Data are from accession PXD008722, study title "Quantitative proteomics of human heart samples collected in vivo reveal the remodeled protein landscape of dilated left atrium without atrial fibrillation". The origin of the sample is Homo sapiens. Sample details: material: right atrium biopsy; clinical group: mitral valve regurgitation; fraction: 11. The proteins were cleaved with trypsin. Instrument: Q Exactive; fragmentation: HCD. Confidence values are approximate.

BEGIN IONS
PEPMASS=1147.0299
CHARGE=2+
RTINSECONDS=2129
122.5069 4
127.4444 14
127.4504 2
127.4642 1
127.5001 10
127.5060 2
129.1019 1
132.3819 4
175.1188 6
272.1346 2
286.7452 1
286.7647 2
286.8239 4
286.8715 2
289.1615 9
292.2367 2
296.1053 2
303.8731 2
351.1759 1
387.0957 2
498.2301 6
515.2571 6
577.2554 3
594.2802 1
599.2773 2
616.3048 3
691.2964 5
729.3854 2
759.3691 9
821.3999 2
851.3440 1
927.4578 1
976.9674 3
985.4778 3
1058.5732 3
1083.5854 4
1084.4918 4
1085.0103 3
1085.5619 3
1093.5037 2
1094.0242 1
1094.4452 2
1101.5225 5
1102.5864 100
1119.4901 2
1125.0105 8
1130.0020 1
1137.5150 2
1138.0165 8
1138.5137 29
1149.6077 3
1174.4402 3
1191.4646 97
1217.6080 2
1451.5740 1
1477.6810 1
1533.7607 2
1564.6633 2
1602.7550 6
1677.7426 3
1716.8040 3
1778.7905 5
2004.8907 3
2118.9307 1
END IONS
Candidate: C(+57.02)YPRNPC(+57.02)QDPYILTPENR (99%)
Modified residues: carbamidomethylation on C1 and carbamidomethylation on C7; Elemental formula: C98H149N29O31S2; Calculated monoisotopic mass: 2292.0416 Da; Mass error: +1.6 ppm; Share of listed intensity explained: 73%; Bond coverage: 11 of 17; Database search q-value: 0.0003; Neutral mass: 2292.045 Da; Order not shown by the fragments: C1-Y2, P3-R4, P6-Q8, P10-Y11, P15-E16
Marked peaks: y1 = 175.1188; y2-NH3 = 272.1346; y2 = 289.1615; a2 = 296.1053; y4-NH3 = 498.2301; y4 = 515.2571; b4 = 577.2554; y5-NH3 = 599.2773; y5 = 616.3048; b5 = 691.2964; y6 = 729.3854; y16-NH3++ = 976.9674; y16++ = 985.4778; y9-NH3 = 1085.5619; y9 = 1102.5864; p-H2O++ = 1138.0165; p-NH3++ = 1138.5137; b9-NH3 = 1174.4402; b9 = 1191.4646; y10 = 1217.6080; b11 = 1451.5740; b12 = 1564.6633; y13 = 1602.7550; b13 = 1677.7426; y14 = 1716.8040; b14 = 1778.7905; b16 = 2004.8907; b17 = 2118.9307